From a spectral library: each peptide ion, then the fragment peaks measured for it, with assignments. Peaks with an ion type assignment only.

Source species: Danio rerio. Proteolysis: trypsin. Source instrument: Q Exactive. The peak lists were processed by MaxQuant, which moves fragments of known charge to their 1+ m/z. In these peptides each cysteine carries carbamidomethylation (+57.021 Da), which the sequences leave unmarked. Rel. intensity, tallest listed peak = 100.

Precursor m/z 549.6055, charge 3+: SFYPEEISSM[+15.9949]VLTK
102.055 [31] (imm(E))
116.071 [6] (y2-NH3²⁺)
120.081 [75] (imm(F))
129.102 [32] (y1-H2O)
130.086 [19] (y1-NH3)
136.076 [100] (imm(Y))
147.113 [31] (y1)
173.128 [17] (int(IS-CO))
183.114 [7] (int(IS-H2O))
197.129 [10] (int(LT-H2O))
199.107 [23] (int(PE-CO))
201.123 [18] (int(IS))
207.113 [88] (a2)
215.139 [11] (int(LT))
227.103 [42] (int(PE))
230.150 [7] (y2-H2O)
233.128 [6] (int(YP-CO))
235.075 [7] (int(SM[+15.9949]))
235.107 [32] (b2)
248.160 [26] (y2)
261.121 [12] (int(YP))
322.108 [7] (int(SSM[+15.9949]))
334.142 [6] (int(SM[+15.9949]V))
356.144 [86] (int(PEE))
361.246 [16] (y3)
398.171 [10] (b3)
421.174 [9] (int(SSM[+15.9949]V))
460.313 [12] (y4)
519.208 [11] (int(YPEE))
607.349 [14] (y5)
624.267 [6] (b5)
694.379 [27] (y6)
717.413 [37] (y7-CH4SO)
735.293 [6] (b6-H2O)
753.308 [14] (b6)
781.412 [67] (y7)
1249.634 [7] (y11)
Conf.: 99%